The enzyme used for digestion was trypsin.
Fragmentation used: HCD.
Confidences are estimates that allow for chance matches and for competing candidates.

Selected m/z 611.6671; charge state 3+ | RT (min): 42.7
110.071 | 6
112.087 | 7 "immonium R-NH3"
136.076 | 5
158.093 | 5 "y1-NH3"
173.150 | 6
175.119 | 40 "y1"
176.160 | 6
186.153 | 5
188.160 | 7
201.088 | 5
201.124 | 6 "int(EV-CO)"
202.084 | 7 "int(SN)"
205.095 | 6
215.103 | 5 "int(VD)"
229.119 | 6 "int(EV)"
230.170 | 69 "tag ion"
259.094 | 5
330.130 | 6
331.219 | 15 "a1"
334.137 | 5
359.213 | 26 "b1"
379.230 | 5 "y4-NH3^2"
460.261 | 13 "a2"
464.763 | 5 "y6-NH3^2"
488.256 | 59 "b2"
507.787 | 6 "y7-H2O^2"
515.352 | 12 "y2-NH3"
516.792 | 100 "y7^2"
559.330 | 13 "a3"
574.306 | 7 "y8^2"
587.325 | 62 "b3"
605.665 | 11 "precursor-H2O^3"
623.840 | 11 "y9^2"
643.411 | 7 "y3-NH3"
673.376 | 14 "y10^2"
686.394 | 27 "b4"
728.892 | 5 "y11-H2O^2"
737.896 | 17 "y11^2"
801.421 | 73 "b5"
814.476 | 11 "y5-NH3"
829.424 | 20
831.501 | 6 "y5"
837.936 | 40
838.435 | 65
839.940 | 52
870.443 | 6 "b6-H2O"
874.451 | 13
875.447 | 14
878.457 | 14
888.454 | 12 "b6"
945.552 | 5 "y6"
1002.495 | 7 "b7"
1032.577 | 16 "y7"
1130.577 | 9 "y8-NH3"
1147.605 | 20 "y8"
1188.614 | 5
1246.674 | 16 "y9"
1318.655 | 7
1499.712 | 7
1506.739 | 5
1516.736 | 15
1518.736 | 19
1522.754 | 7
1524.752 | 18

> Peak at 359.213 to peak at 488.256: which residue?
The gap is 129.043, which matches glutamate (E), residue mass 129.043.

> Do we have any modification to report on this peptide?
Yes. Modification entry: a TMT 6/10/11-plex tag on the N-terminus and a TMT 6/10/11-plex tag on K11.

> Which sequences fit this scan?
(tmt)-EEVVDSNGNQK(tmt)R (0.99)

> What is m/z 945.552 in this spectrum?
The ion y6 accounts for m/z 945.552: the last 6 residues (NGNQKR), charge 1+.